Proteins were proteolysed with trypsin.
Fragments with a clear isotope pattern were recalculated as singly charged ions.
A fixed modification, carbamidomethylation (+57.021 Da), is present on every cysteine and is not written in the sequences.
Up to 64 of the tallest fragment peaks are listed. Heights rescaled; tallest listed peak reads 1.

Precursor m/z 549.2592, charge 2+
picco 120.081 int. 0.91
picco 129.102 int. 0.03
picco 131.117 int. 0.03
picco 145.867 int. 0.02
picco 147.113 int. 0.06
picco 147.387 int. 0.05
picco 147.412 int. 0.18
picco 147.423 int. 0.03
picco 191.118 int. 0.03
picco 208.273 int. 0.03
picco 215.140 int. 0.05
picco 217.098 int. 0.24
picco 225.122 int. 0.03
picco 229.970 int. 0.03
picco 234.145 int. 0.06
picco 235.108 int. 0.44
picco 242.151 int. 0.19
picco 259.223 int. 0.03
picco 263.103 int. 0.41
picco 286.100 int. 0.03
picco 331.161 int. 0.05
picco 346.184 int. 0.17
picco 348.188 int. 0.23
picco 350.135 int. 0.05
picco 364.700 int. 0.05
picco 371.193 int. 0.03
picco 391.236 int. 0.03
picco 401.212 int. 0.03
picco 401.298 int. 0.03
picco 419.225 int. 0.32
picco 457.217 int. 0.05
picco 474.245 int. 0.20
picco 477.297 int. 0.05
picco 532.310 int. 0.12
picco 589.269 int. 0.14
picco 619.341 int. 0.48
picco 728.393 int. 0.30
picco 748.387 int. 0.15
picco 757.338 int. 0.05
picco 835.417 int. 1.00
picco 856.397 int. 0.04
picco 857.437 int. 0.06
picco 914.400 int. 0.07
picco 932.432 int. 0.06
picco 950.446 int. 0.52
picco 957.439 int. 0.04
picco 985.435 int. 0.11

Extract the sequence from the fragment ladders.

Charge 2+ and m/z 549.2592 put the neutral mass of the precursor at 1096.504 Da.

y series, read from the C-terminus, beginning at water plus a proton (19.018):
y1 147.113: +128.095 = K
y2 234.145: +87.032 = S
y3 348.188: +114.043 = N
y4 419.225: +71.037 = A
y5 532.310: +113.085 = L/I
y6 619.341: +87.031 = S
y7 748.387: +129.046 = E
y8 835.417: +87.030 = S
y9 950.446: +115.029 = D
From the last y ion up to MH+: 147.07 = F

In the b series, reading runs from the N-terminus and begins at a proton (1.007):
b2 263.103: +262.096 = perhaps D + F, or M + M (order unknown)
b3 350.135: +87.032 = S

Result: FDSESLANSK, 1096.504 Da (calculated). The steps do not tell L from I, so the letters chosen there are not shown by the ladders.

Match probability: 99%
Fragment assignments:
m/z 120.081: immonium F
m/z 129.102: y1-H2O
m/z 147.113: y1
m/z 234.145: y2
m/z 235.108: a2
m/z 263.103: b2
m/z 331.161: y3-NH3
m/z 348.188: y3
m/z 350.135: b3
m/z 401.212: y4-H2O
m/z 419.225: y4
m/z 532.310: y5
m/z 619.341: y6
m/z 748.387: y7
m/z 835.417: y8
m/z 932.432: y9-H2O
m/z 950.446: y9